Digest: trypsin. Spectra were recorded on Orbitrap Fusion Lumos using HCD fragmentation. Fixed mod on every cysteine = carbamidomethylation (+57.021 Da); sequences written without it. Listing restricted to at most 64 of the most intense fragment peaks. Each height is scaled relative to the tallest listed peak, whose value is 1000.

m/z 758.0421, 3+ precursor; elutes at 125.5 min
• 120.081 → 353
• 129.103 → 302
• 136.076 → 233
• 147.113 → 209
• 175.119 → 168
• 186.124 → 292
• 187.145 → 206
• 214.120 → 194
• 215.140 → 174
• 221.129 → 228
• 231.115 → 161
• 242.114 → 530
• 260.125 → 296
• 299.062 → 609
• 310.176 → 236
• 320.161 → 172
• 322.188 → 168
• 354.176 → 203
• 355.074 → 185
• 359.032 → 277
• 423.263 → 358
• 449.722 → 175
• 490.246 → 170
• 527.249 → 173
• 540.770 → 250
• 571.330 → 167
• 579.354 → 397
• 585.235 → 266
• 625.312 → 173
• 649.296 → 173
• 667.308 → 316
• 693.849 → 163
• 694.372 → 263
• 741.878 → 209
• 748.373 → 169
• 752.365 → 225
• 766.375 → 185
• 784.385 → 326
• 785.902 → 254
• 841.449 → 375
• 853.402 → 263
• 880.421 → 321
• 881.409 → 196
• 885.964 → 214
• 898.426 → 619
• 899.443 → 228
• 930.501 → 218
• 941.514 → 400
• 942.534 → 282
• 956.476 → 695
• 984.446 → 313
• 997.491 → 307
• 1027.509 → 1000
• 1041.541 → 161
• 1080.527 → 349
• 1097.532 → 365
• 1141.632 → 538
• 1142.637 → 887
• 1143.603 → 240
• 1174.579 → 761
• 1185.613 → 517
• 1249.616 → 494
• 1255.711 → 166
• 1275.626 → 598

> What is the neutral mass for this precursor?
2271.104 Da = 3 × (m/z − 1.00728).

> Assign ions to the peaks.
1027.51 is y9 | 1174.58 is y10 | 956.48 is y8 | 898.43 is b9 | 1275.63 is y11 | 579.35 is y5 | 841.45 is y7 | 423.26 is y3 | 120.08 is immonium F | 1080.53 is b11-H2O | 784.39 is b8 | 880.42 is b9-H2O | 667.31 is b7-H2O | 997.49 is b10 | 129.10 is y1-H2O | 186.12 is int(GK) | 694.37 is y6 | 785.90 is y14-NH3++ | 540.77 is b11-H2O++ | 310.18 is y2 | 136.08 is immonium Y | 752.37 is precursor-NH3+++ | 147.11 is y1 | 354.18 is b4-H2O | 881.41 is b9-NH3 | 214.12 is int(VN) | 766.38 is b8-H2O | 449.72 is b9++ | 527.25 is int(PESVN) | 320.16 is int(TFA) | 490.25 is b10-H2O++

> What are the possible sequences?
1) EGGKPESVNVTFADFDGVLYK: 0.99

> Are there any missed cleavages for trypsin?
There are none.

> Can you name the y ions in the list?
y1, y2, y3, y5, y6, y7, y8, y9, y10 and y11.

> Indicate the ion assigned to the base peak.
The ion y9 gives the peak at m/z 1027.509; it corresponds to the last 9 residues (ADFDGVLYK), charge 1+.